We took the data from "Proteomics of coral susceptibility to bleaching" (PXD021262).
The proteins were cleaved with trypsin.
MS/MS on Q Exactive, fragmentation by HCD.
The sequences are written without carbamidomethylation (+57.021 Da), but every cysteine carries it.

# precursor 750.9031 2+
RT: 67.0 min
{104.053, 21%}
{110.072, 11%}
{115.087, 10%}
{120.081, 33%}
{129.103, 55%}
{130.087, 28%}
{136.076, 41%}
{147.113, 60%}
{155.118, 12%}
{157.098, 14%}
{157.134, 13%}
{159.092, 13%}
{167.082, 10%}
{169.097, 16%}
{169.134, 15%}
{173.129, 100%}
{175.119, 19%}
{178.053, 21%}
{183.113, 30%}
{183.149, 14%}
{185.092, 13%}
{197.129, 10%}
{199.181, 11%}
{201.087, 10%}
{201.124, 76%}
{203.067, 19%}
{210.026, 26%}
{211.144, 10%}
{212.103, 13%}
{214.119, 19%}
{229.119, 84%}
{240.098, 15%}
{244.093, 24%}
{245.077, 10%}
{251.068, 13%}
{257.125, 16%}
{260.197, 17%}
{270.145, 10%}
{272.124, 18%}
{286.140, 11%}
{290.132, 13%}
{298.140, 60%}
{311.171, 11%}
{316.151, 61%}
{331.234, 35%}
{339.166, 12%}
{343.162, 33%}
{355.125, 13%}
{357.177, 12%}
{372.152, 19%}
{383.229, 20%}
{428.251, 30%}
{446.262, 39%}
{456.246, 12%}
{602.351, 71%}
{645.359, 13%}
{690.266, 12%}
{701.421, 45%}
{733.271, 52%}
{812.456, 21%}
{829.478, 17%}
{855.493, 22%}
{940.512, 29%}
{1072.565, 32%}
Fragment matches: {"y1-18": 129.10, "y1-17": 130.09, "y1": 147.11, "VG internal": 157.10, "a2": 201.12, "DS internal": 203.07, "b2": 229.12, "DQ internal": 244.09, "QQ internal": 257.13, "y2": 260.20, "GVD internal": 272.12, "VDA internal": 286.14, "b3-18": 298.14, "b3": 316.15, "y3": 331.23, "GVDA internal": 343.16, "LDQ internal": 357.18, "DQQ internal": 372.15, "y4-18": 428.25, "y4": 446.26, "y6": 602.35, "y7": 701.42, "y8-17": 812.46, "y8": 829.48, "y9-17": 940.51, "y10": 1072.57}
Ranking:
* LDSLDQQVGVDAIK [99%]
Modifications: none
Calculated monoisotopic mass: 1499.7831 Da
Precursor mass error: +5.7 ppm
Matched intensity: 56%
Cleavages seen: 10 of 13
Order not shown by the fragments: L1-D2, D5-Q6, G9-V10